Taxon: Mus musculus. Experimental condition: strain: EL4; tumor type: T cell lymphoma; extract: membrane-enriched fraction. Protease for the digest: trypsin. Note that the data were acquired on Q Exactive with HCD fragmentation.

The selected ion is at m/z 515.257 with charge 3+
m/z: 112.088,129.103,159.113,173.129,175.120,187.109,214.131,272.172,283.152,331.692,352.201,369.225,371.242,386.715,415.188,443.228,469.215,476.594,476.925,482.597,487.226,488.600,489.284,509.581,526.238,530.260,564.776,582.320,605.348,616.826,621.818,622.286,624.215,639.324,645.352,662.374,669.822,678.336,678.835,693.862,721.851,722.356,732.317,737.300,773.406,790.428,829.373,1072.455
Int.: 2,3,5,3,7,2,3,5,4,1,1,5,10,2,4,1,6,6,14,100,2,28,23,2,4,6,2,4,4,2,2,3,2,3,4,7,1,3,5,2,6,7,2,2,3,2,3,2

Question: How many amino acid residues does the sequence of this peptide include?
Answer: It contains 14 residues.

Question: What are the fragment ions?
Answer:
175.120,y1
272.172,y2
369.225,y3
489.284,y9^2+
582.320,y11^2+
214.131,b2
624.215,b6
737.300,b7
352.201,y3-17
605.348,y5-17
662.374,y6-17
331.692,y6-17^2+
790.428,y7-17
616.826,y12-98^2+
283.152,b3-98
469.215,b5-98
526.238,b6-98
639.324,b7-98
482.597,precursor-98^3+
509.581,precursor-17^3+
112.088,R-17 immonium

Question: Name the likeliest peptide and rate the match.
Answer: RGS[+79.9663]ADGLQGPRPPR - 99%

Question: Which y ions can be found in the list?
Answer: y1, y2, y3, y9 and y11.

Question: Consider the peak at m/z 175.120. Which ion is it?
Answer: m/z: 175.120 | Ion: y1 | Description: the last residue (R), charge 1+

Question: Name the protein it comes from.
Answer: Programmed cell death protein 1 (Pdcd1, Q02242), residues 265 to 278.

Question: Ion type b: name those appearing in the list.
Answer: b2, b6 and b7.